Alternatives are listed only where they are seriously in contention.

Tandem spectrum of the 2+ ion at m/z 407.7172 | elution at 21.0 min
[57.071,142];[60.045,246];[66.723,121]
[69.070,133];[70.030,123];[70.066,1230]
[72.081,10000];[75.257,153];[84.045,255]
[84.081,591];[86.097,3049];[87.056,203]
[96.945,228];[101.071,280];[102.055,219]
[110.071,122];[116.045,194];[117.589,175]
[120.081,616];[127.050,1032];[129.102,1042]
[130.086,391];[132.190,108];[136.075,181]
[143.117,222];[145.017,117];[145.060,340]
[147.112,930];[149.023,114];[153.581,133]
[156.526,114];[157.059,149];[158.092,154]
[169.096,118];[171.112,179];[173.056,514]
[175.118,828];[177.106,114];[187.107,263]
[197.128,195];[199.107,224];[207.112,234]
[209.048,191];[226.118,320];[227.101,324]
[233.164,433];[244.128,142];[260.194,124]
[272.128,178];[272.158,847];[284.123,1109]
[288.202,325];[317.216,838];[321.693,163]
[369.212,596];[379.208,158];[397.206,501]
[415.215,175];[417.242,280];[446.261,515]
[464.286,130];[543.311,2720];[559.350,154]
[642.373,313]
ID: GDVPEGLK, 0.99
Modifications: none
Explained intensity: 75%
Backbone bonds with an ion: 7 of 7
Order taken from the database: none
Marked peaks: y1 at 147.112; y2 at 260.194; y3 at 317.216; y4 at 446.261; y5 at 543.311; y5++ at 272.158; y6 at 642.373; y6++ at 321.693; y7++ at 379.208; b2 at 173.056; b3 at 272.128; y1-H2O at 129.102; y1-NH3 at 130.086; a2 at 145.060; a3 at 244.128; internal-GL-CO at 143.117; internal-GL at 171.112; internal-VP at 197.128; internal-PE-CO at 199.107; internal-PE at 227.101; internal-PEG at 284.123; internal-PEGL at 397.206; imm(P) at 70.066; imm(V) at 72.081; imm(E-H2O) at 84.045; imm(K-NH3) at 84.081; imm(L/I) at 86.097; imm(E) at 102.055

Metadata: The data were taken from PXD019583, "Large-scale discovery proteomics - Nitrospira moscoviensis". Organism(s): Nitrospira moscoviensis. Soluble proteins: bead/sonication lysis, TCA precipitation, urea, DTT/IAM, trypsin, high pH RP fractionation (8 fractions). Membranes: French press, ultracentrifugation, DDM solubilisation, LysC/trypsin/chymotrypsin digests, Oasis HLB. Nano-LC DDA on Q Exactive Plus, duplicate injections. Sample conditions: run type: fraction series; strain: M-1; genome: NZ_CP011801.1; material: cells; medium: NOB mineral salts medium with nitrite; setting: membrane bioreactor, steady state; extract: soluble protein fraction, high pH reversed-phase fractionated; fraction: high pH fraction 1. The sample was digested using trypsin.